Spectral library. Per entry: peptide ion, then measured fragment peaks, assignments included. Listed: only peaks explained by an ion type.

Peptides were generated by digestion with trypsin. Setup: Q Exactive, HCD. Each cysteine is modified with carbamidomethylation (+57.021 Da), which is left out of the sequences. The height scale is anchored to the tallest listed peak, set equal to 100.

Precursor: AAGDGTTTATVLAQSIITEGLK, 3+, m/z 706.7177
- (115.087 28) "a2"
- (130.086 25) "y1-NH3"
- (143.081 41) "b2"
- (147.113 41) "y1"
- (173.128 51) "internal TV-CO"
- (200.102 31) "b3"
- (201.123 74) "internal TV"
- (317.217 38) "y3"
- (329.181 29) "internal QSI"
- (446.257 24) "y4"
- (547.308 72) "y5"
- (660.395 80) "y6"
- (773.470 46) "y7"
- (829.374 62) "b10-H2O"
- (843.492 100) "y8-NH3"
- (860.512 75) "y8"
- (928.427 29) "b11-H2O"
- (971.543 84) "y9-NH3"
- (988.560 37) "y9"
- (1059.607 48) "y10"
- (1172.675 30) "y11"
How sure: confident

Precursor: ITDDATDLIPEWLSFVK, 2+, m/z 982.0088
- (147.113 6) "y1"
- (187.144 14) "a2"
- (215.138 14) "b2"
- (227.102 8) "internal PE"
- (288.118 6) "internal DAT"
- (302.097 7) "internal DDA"
- (312.154 6) "b3-H2O"
- (330.164 9) "b3"
- (332.108 19) "internal TDD"
- (393.249 7) "y3"
- (401.202 5) "internal ATDL"
- (403.145 23) "internal TDDA"
- (413.181 18) "internal PEW"
- (445.192 10) "b4"
- (480.280 21) "y4"
- (488.233 7) "a5"
- (516.228 13) "b5"
- (526.266 14) "internal IPEW"
- (593.365 11) "y5"
- (613.294 7) "internal PEWLS"
- (714.287 13) "b7-H2O"
- (732.296 16) "b7"
- (760.366 10) "internal PEWLSF"
- (779.444 12) "y6"
- (827.373 8) "b8-H2O"
- (845.386 9) "b8"
- (1005.537 100) "y8"
- (1118.621 20) "y9"
- (1231.703 8) "y10"
- (1346.727 8) "y11"
- (1447.777 9) "y12"
How sure: confident